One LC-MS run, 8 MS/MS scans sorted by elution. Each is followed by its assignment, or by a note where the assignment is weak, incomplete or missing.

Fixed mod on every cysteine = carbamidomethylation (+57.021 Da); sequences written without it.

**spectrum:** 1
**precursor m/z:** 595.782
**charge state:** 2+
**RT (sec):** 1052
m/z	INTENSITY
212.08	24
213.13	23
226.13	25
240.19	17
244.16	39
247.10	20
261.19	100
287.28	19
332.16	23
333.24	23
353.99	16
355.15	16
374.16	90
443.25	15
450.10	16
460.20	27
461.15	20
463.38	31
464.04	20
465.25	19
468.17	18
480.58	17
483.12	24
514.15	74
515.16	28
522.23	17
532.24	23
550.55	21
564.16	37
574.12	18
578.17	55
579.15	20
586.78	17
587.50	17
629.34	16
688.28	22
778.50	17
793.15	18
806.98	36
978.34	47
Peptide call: MDQQNIQ[Deamidated]ANK
Estimated confidence: very low
Could also be: MDQQNIQAN[Deamidated]K - very low; MDQQN[Deamidated]IQANK - very low
Measured neutral mass: 1189.549 Da
Fragment ions (best match):
261.19	y2 +NK
332.16	y3 +A
574.12	y5 +IQ[Deamidated]
688.28	y6 +N
247.10	b2 +MD
443.25	y4-H2O
586.78	precursor-H2O(2+)

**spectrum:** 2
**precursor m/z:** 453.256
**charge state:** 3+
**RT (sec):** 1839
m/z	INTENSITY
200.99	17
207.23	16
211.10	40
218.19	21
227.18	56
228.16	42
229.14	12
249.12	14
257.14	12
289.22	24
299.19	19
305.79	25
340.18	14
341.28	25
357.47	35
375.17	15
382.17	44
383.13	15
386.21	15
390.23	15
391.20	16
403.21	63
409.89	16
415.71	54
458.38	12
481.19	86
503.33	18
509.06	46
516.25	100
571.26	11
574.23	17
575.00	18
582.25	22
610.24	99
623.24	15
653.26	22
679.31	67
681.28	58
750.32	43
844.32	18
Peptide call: unidentified
Measured neutral mass: 1356.746 Da

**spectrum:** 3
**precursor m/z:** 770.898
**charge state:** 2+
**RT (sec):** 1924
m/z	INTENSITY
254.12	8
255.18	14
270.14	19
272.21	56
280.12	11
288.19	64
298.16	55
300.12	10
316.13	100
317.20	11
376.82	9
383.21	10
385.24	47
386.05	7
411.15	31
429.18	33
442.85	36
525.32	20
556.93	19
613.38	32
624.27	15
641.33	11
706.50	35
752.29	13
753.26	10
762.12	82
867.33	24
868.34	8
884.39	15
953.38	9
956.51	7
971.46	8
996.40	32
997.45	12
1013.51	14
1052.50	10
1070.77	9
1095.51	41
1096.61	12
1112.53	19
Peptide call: EWIVEN[Deamidated]QVNRPR
Estimated confidence: low
Could also be: EWIVENQ[Deamidated]VNRPR - low
Source protein: Ketol-acid reductoisomerase (NADP(+)) (ilvC, P37253); Measured neutral mass: 1539.781 Da
Fragment ions (best match):
272.21	y2 +PR
641.33	y5 +VNR
385.24	y6(2+) +Q
884.39	y7 +N[Deamidated]
442.85	y7(2+)
1013.51	y8 +E
1112.53	y9 +V
556.93	y9(2+)
613.38	y10(2+) +I
706.50	y11(2+) +W
316.13	b2 +EW
429.18	b3 +I
254.12	y2-H2O
255.18	y2-NH3
525.32	y4-NH3
624.27	y5-NH3
867.33	y7-NH3
298.16	b2-H2O
411.15	b3-H2O
288.19	a2
971.46	a8
1095.51	b9-H2O or y9-NH3
762.12	precursor-H2O(2+)
868.34	y7-NH3 isotope

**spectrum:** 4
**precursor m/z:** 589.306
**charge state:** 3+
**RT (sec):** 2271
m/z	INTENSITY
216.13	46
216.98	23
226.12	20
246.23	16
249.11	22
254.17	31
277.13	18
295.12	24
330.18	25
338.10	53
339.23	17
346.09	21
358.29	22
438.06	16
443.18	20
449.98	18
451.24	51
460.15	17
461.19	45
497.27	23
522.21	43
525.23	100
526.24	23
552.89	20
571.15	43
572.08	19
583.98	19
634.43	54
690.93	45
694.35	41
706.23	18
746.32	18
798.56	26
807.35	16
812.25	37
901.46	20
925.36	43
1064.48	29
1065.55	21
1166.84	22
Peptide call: none found
Measured neutral mass: 1764.896 Da

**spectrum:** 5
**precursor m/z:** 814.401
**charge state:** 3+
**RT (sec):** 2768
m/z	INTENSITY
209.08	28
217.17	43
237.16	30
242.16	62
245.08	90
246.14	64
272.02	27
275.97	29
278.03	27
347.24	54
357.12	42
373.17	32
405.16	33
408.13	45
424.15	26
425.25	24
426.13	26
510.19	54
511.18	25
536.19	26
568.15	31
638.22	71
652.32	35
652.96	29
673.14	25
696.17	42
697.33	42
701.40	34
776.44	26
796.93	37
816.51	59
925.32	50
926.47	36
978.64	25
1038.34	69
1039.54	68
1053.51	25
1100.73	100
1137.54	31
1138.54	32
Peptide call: LKDEYCPFIHVLNDADYTVK at M+1
Estimated confidence: low
Could also be: LKDEYCPFIHVLN[Deamidated]DADYTVK - very low
Source protein: Uncharacterized protein YfjC (yfjC, O31556); Measured neutral mass: 2440.181 Da (M+1 peak)
Fragment ions (best match):
246.14	y2 +VK
347.24	y3 +T
510.19	y4 +Y
696.17	y6 +AD
925.32	y8 +ND
1038.34	y9 +L
1137.54	y10 +V
638.22	y11(2+) +H
816.51	y14(2+) +PFI
776.44	y19(3+)
242.16	b2 +LK
357.12	b3 +D
405.16	b6(2+) +EYC
1053.51	b8 +PF
652.32	b10(2+) or y16(3+)
511.18	y4 isotope
926.47	y8 isotope

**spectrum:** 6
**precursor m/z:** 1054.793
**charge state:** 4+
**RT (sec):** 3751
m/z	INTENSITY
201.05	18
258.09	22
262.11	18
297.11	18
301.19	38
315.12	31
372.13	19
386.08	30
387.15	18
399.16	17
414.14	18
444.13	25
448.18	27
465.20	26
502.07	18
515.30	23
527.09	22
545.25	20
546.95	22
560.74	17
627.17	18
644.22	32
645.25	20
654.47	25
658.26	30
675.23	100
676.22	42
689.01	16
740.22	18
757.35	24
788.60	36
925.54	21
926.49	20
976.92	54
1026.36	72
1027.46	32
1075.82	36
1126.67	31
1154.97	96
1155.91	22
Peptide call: VTNAEEIWNFVQENSFGTVVTTEQGKPIATHLPLGFNK
Estimated confidence: fairly high
Could also be: VTNAEDIWNFVQENSFGTIVTTEQGKPIATHLPLGFNK - very low
Calculated mass: 4215.1277 Da; Source protein: Protease synthase and sporulation protein PAI 2 (paiB, P21341); Measured neutral mass: 4215.143 Da
Fragment ions (best match):
465.20	y4
675.23	y6 +PL
788.60	y7 +L
925.54	y8 +H
654.47	y12(2+)
1075.82	y20(2+)
1154.97	y22(2+) +GT
201.05	b2 +VT
315.12	b3 +N
386.08	b4 +A
515.30	b5 +E
644.22	b6 +E
757.35	b7 +I
448.18	y4-NH3
297.11	b3-H2O
627.17	b6-NH3
740.22	b7-NH3
1026.36	y9 or y19(2+)
676.22	y6 isotope

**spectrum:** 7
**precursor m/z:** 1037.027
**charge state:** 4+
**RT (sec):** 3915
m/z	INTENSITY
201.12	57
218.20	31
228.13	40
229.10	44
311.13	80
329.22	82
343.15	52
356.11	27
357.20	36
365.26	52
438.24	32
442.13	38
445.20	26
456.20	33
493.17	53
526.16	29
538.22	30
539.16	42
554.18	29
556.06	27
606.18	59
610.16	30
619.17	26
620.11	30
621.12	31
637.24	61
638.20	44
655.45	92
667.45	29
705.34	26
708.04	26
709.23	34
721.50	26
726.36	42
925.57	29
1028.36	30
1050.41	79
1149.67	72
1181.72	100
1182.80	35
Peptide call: DIPMNLYYGNENNMNPNLLVIHIQPDEGITLYLNAK at M+1
Estimated confidence: low
Could also be: none close
Measured neutral mass: 4144.079 Da (M+1 peak)
Fragment ions:
218.20	y2 +AK
445.20	y4 +LN
721.50	y6 +LY
619.17	y11(2+)
229.10	b2 +DI
554.18	b5-NH3
201.12	a2
667.45	y12(2+) or b6-NH3

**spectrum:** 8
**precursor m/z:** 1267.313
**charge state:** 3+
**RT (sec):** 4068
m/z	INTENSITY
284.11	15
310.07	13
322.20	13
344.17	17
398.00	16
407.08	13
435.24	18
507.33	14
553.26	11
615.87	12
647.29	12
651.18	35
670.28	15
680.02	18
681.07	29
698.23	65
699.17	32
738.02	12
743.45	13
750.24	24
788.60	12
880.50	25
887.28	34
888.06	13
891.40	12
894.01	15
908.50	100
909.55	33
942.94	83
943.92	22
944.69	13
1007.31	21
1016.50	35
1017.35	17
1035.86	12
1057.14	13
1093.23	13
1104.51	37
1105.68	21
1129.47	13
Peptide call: QRAWGVPIPVFYAENGEPVITDETIEHVSELFR at M+1
Estimated confidence: medium
Could also be: QRAWGVPIPVFYAEN[Deamidated]GEPVITDETIEHVSELFR - very low
Source protein: Isoleucine--tRNA ligase (ileS, Q45477); Measured neutral mass: 3798.917 Da (M+1 peak)
Fragment ions (best match):
322.20	y2 +FR
435.24	y3 +L
651.18	y5 +SE
750.24	y6 +V
887.28	y7 +H
1016.50	y8 +E
1129.47	y9 +I
615.87	y10(2+) +T
738.02	y12(2+) +DE
788.60	y13(2+) +T
942.94	y16(2+) +PVI
1007.31	y17(2+) +E
1035.86	y18(2+) +G
1093.23	y19(2+) +N
698.23	b6
908.50	b8 +PI
1104.51	b10 +PV
743.45	b13(2+) +FYA
891.40	b8-NH3
670.28	a6
880.50	a8
699.17	b6 isotope
909.55	b8 isotope
1017.35	y8 isotope
1105.68	b10 isotope

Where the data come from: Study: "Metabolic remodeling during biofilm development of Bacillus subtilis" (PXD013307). The sample material stems from Bacillus subtilis subsp. subtilis NCIB 3610 = ATCC 6051 = DSM 10. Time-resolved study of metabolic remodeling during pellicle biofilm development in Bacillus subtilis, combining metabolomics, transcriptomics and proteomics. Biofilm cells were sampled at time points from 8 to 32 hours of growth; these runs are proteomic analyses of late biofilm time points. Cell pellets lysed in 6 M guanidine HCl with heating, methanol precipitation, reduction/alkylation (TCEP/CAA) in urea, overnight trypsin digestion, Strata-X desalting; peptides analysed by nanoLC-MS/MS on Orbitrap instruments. Conditions of this sample: strain: NCIB 3610; material: pellicle biofilm cells; time: 28 h. The sample was digested using trypsin. Fragmented using HCD. Low-resolution MS/MS; allow 0.5 m/z on fragment masses.